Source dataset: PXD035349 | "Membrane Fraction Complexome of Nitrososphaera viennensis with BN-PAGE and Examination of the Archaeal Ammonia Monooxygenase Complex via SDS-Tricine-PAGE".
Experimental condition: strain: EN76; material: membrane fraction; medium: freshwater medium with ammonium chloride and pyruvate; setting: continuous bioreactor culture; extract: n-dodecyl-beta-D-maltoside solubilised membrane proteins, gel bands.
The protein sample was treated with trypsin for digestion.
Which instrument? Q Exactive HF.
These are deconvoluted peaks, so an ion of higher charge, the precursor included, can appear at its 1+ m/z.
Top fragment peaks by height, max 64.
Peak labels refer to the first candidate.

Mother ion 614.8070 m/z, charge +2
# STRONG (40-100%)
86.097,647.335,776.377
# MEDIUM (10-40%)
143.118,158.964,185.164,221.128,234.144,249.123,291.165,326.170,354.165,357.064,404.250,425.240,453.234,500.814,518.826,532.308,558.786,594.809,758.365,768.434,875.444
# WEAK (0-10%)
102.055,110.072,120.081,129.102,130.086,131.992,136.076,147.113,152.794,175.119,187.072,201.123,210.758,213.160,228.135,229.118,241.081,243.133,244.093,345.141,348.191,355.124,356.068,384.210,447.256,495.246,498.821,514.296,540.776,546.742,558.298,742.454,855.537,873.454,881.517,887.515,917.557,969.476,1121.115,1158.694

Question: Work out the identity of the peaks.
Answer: 147.113 y(1) +K, 234.144 y(2) +S, 291.165 y(3) +G, 404.250 y(4) +L, 532.308 y(6) +GA, 647.335 y(7) +D, 776.377 y(8) +E, 875.444 y(9) +V, 241.081 b(2) +(-17.03)-QE, 354.165 b(3) +L, 453.234 b(4) +V, 129.102 y(1)-H2O, 130.086 y(1)-NH3, 514.296 y(6)-H2O, 758.365 y(8)-H2O, 326.170 a(3), 425.240 a(4), 185.164 LV-CO internal, 201.123 VE-CO internal, 213.160 LV internal, 229.118 VE internal, 243.133 EL internal, 244.093 DGA internal, 86.097 immonium L/I, 102.055 immonium E

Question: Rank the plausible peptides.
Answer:
- (-17.03)-QELVEDGALGSK (99%)

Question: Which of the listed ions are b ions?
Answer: b2, b3 and b4.

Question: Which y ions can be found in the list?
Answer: y1, y2, y3, y4, y6, y7, y8 and y9.